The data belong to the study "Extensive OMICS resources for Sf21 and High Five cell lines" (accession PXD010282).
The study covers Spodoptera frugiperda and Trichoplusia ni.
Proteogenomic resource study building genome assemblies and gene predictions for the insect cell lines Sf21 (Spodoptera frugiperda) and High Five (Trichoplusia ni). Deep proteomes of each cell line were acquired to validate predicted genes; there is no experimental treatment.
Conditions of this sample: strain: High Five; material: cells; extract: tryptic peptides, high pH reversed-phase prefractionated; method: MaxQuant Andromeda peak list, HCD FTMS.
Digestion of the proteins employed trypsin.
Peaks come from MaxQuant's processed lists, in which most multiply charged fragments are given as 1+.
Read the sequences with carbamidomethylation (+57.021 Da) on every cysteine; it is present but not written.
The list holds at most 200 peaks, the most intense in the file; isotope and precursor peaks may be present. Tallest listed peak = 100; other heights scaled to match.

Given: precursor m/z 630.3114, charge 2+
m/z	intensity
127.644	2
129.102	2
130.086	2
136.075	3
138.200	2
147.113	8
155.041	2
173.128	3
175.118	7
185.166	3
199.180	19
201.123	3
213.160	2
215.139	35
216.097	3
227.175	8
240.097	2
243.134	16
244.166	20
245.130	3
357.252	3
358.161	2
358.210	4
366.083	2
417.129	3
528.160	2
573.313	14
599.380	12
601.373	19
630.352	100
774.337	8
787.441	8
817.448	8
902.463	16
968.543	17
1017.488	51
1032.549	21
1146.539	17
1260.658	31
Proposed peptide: IEDN[+0.9840]GEPFLPK, confident, 99%
Modifications: deamidation on N4
Monoisotopic mass: 1258.6081 Da
Bonds covered: 8 of 10
Source protein: Lymphokine-activated killer T-cell-originated protein kinase (LOC113508814, A0A7E5X5J1)
Position in protein: 119-129
Organism: Trichoplusia ni
Observed mass: 1258.608 Da
Order not fixed by the main ion series: G5-E6, P7-F8
Marked peaks: y1 +K at 147.113 | y2 +P at 244.166 | y3 +L at 357.252 | y5 +PF at 601.373 | y7 +GE at 787.441 | y8 +N[+0.9840] at 902.463 | y9 +D at 1017.488 | y10 +E at 1146.539 | b2 +IE at 243.134 | b3 +D at 358.161 | y1-H2O at 129.102 | y1-NH3 at 130.086 | a2 at 215.139 | internal PF at 245.130 | internal PFL at 358.210